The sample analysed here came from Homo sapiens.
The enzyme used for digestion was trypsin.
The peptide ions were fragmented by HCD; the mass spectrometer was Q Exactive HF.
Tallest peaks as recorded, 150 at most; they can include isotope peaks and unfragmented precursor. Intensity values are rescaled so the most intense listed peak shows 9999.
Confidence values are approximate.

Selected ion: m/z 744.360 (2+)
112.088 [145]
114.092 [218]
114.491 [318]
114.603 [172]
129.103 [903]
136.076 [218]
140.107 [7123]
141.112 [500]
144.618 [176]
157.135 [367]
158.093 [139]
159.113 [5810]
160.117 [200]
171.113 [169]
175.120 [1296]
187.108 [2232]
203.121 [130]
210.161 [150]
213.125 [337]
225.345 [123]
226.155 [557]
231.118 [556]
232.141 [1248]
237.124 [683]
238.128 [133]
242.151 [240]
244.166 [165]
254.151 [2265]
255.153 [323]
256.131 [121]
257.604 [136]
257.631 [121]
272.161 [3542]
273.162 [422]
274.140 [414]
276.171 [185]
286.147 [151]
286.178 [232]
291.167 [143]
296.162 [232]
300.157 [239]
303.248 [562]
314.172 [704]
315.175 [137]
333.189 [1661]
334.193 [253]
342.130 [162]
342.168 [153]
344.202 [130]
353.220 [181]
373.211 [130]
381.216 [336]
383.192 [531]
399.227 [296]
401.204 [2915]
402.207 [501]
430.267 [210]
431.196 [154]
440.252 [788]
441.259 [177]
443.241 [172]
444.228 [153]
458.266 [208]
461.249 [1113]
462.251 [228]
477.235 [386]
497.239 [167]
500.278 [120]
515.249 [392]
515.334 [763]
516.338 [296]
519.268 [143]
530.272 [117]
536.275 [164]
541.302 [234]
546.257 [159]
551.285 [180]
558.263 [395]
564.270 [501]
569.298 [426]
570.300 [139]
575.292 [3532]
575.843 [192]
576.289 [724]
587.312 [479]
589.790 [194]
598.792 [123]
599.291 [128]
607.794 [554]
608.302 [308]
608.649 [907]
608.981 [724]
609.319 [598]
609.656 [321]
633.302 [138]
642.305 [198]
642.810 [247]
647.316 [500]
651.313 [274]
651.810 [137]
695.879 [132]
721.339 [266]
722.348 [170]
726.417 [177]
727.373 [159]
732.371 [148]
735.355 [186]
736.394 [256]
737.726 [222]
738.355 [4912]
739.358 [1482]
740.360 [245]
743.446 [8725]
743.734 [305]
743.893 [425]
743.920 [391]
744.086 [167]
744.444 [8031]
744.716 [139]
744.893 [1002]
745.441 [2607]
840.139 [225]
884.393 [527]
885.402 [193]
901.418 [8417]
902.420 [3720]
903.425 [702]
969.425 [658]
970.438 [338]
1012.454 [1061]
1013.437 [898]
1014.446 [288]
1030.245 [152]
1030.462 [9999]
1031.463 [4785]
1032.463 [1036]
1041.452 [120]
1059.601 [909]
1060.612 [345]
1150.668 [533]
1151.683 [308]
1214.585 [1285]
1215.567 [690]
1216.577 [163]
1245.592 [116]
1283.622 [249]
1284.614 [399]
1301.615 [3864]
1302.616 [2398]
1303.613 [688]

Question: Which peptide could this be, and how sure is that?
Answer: SVSK(+56.03)EYYNQTGR, fairly confident, 90%

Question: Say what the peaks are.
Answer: 112.088 (imm R-NH3), 136.076 (imm Y), 158.093 (y1-NH3), 159.113 (a2), 160.117 (a2 isotope), 175.120 (y1), 187.108 (b2), 232.141 (y2), 244.166 (int. SK(+56.03)-CO), 254.151 (int. SK(+56.03)-H2O), 255.153 (int. SK(+56.03)-H2O isotope), 256.131 (b3-H2O), 272.161 (int. SK(+56.03)), 273.162 (int. SK(+56.03) isotope), 274.140 (b3), 286.178 (int. K(+56.03)E-CO), 296.162 (int. K(+56.03)E-H2O), 314.172 (int. K(+56.03)E), 315.175 (int. K(+56.03)E isotope), 333.189 (y3), 334.193 (y3 isotope), 383.192 (int. SK(+56.03)E-H2O), 401.204 (int. SK(+56.03)E), 402.207 (int. SK(+56.03)E isotope), 430.267 (a4), 440.252 (b4-H2O), 441.259 (b4-H2O isotope), 443.241 (y4-H2O), 458.266 (b4), 461.249 (y4), 462.251 (y4 isotope), 477.235 (int. K(+56.03)EY), 558.263 (y5-NH3), 564.270 (int. SK(+56.03)EY), 569.298 (b5-H2O), 570.300 (b5-H2O isotope), 575.292 (y5), 598.792 (y9-H2O²⁺), 599.291 (y9-H2O²⁺ isotope), 607.794 (y9²⁺), 642.305 (y10-H2O²⁺), 642.810 (y10-H2O²⁺ isotope), 651.313 (y10²⁺), 651.810 (y10²⁺ isotope), 735.355 (prec-H2O²⁺), 738.355 (y6), 739.358 (y6 isotope), 740.360 (y6 2nd isotope), 884.393 (y7-NH3), 885.402 (y7-NH3 isotope), 901.418 (y7), 902.420 (y7 isotope), 903.425 (y7 2nd isotope), 1012.454 (y8-H2O), 1013.437 (y8-NH3), 1014.446 (y8-NH3 isotope), 1030.462 (y8), 1031.463 (y8 isotope), 1032.463 (y8 2nd isotope), 1214.585 (y9), 1301.615 (y10), 1302.616 (y10 isotope), 1303.613 (y10 2nd isotope)

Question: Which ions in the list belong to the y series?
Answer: y1, y2, y3, y4, y5, y6, y7, y8, y9 and y10.

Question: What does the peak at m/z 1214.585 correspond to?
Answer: The peak at m/z 1214.585 comes from y9, that is, the last 9 residues (KEYYNQTGR), charge 1+.